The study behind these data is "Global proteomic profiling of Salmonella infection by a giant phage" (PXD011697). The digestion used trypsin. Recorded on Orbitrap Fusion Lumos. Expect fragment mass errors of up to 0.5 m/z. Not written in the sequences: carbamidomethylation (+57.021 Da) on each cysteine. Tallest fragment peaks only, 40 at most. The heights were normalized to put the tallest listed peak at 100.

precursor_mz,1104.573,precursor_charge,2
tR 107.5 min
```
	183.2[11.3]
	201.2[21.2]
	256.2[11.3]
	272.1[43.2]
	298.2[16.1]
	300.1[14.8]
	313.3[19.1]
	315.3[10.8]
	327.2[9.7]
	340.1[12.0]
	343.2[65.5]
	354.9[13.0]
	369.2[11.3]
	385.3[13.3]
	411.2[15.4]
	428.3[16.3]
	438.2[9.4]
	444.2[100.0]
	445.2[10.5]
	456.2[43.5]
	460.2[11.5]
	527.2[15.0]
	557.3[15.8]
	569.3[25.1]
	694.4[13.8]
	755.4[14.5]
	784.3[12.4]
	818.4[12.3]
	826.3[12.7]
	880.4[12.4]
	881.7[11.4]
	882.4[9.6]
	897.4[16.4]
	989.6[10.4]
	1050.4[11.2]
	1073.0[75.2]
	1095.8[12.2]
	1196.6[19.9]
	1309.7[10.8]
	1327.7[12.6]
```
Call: AEAAILADIANQFWHIPAEK - tentative, 50%; AEAAIIADIANQFWHIPAEK - tentative, 50%
Assigned peaks (best match):
b2-H2O 183.2
b2 201.2
b3 272.1
b4 343.2
a5 428.3
b5-H2O 438.2
y4 444.2
y4 M+1 445.2
b5 456.2
y5 557.3
b6 569.3
y6 694.4
b8 755.4
y7 880.4
prec-H2O++ 1095.8